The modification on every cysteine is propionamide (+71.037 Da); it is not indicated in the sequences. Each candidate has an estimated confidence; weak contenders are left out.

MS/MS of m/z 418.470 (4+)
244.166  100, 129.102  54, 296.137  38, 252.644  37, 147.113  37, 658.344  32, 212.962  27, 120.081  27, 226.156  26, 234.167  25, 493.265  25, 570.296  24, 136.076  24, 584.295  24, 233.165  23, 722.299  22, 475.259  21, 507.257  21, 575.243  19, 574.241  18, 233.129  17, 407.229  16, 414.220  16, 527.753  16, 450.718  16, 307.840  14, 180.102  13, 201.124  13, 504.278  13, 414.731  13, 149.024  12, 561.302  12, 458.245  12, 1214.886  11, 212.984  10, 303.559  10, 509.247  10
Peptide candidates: {"ASHITKDM[Oxidation]LPGPYPK": "98%"}
Formula: C75H119N19O22S
Theoretical neutral mass: 1669.8498 Da
Explained intensity: 49%
Cleavages seen: 8 of 14
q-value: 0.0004
Measured neutral mass: 1669.851 Da
Cleavage: one end was not made by the enzyme
Stretches of unproven order: A1-H3, I4-M8
Peak labels: y(1) 147.113; y(2) 244.166; y(3) 407.229; y(4) 504.278; y(4)++ 252.644; y(5) 561.302; b(3) 296.137; b(8)++ 450.718; b(9)++ 507.257; b(11)++ 584.295; y(1)-H2O 129.102; y(2)-H2O 226.156; Imm-Y 136.076

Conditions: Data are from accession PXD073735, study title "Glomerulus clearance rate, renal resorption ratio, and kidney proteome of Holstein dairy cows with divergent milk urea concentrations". This sample is of Bos taurus origin. Sample conditions: strain: German Holstein; material: kidney cortex and medulla; medium: total mixed ration, 15% crude protein. The protease used was trypsin. Acquisition was done on Q Exactive HF.